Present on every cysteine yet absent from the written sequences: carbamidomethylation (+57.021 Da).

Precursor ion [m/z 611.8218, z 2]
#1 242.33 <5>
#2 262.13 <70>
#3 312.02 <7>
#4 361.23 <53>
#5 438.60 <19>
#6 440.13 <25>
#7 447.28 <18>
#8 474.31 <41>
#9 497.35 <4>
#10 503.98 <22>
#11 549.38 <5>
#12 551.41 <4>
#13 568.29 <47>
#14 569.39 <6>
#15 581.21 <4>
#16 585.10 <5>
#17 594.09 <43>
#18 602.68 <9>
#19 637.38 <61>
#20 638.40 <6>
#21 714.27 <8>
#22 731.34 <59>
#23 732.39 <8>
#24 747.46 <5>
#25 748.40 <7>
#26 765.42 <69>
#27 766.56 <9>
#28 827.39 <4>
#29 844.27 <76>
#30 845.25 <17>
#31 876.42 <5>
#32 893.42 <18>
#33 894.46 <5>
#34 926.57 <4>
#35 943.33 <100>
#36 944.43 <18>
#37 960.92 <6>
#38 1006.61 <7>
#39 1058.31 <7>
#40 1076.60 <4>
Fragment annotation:
262.13,y_2 +DK
361.23,y_3 +V
474.31,y_4 +L
637.38,y_5 +Y
765.42,y_6 +Q
893.42,y_7 +Q
447.28,y_7²⁺
1006.61,y_8 +L
503.98,y_8²⁺
747.46,y_6-H2O
748.40,y_6-NH3
876.42,y_7-NH3
440.13,b_4-H2O
568.29,b_5-H2O
731.34,b_6-H2O
602.68,precursor-H2O²⁺
638.40,y_5+i
766.56,y_6+i
894.46,y_7+i
Interpretation: ESLQQYLVDK
Confidence: 99%
Competing matches: none close
Modified residues: none
Precursor error: +4.0 ppm
Cleavages seen: 7 of 9
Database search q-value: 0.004
Precursor neutral mass: 1221.629 Da
Order not fixed by the main ion series: E1-S2, D9-K10

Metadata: The sample was obtained from Trypanosoma brucei. Sample details: material: cell lysate; treatment: affinity pull-down with TbUMSBP2 bait; extract: high-salt eluate, SDS-PAGE gel band, tryptic digest. The peptides result from digestion with trypsin. Setup: LTQ Orbitrap, CID. The fragment scans are low resolution (about ±0.5 m/z).